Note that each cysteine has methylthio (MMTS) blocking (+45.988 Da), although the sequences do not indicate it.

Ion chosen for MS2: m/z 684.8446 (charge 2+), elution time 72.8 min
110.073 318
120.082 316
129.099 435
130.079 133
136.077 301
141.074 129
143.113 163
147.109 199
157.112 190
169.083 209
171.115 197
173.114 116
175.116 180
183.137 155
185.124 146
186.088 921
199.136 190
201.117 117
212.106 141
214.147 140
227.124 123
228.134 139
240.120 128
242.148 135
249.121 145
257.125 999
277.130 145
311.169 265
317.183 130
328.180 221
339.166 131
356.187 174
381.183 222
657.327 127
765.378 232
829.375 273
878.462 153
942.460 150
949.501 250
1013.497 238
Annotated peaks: 257.125 b3 | 186.088 b2 | 136.077 imm(Y) | 829.375 y7 | 949.501 y9-CH4SO | 1013.497 y9 | 765.378 y7-CH4SO | 381.183 y3 | 878.462 y8-CH4SO | 942.460 y8 | 242.148 AVA internal | 339.166 b4-NH3 | 317.183 y3-CH4SO | 657.327 y5
First choice: ANAVALGDYLM[Oxidation]SK [secure]
Formula: C59H97N15O20S | Precursor mass error: -0.6 ppm | Backbone bonds with an ion: 7 of 12

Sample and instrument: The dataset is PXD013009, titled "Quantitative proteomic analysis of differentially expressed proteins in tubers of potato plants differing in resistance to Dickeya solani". Material from Solanum tuberosum was analysed. Sample details: material: tuber tissue. Digested with trypsin. Spectrometer: Q Exactive.